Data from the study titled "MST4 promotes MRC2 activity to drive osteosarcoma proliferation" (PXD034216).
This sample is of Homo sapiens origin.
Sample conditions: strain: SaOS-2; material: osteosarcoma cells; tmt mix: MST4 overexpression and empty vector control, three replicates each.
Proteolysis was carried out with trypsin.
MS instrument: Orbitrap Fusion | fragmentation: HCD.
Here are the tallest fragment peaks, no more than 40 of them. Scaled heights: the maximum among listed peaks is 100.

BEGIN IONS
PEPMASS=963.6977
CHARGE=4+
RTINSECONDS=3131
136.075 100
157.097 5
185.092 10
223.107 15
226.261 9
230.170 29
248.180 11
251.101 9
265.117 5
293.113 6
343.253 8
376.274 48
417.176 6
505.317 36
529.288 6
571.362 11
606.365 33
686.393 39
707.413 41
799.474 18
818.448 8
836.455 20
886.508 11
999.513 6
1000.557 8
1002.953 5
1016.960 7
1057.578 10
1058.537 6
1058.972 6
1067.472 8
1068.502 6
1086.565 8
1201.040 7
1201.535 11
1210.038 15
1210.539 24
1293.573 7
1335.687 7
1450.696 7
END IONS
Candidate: [TMT6plex]-LLDDISNGYDDSEDGGHTLGDPSYSYETTEK[TMT6plex] (99%)
Modified residues: a TMT 6/10/11-plex tag on the N-terminus and a TMT 6/10/11-plex tag on K31; Theoretical neutral mass: 3850.7587 Da; Bonds covered: 18 of 30; Protein match: Microtubule-associated protein 1B (MAP1B, P46821); Residues: 1983-2013
Annotation: y1 376.27; y2 505.32; y3 606.37; y4 707.41; y5 836.46; y6 999.51; y7 1086.57; y20(2+) 1201.54; b1 343.25; b3 571.36; b4 686.39; b5 799.47; b6 886.51; b7 1000.56; b8 1057.58; b11 1450.70; b17(2+) 1016.96; b18(2+) 1067.47; b21(2+) 1210.04; y5-18 818.45; b18-17(2+) 1058.97; b21-18(2+) 1201.04; b23-17(2+) 1293.57; internal PS-28 157.10; internal PS 185.09; internal SY-28 223.11; internal SY 251.10; internal YE-28 265.12; internal YE 293.11; immonium Y 136.08; tag ion 230.17; b21(2+) 13C 1210.54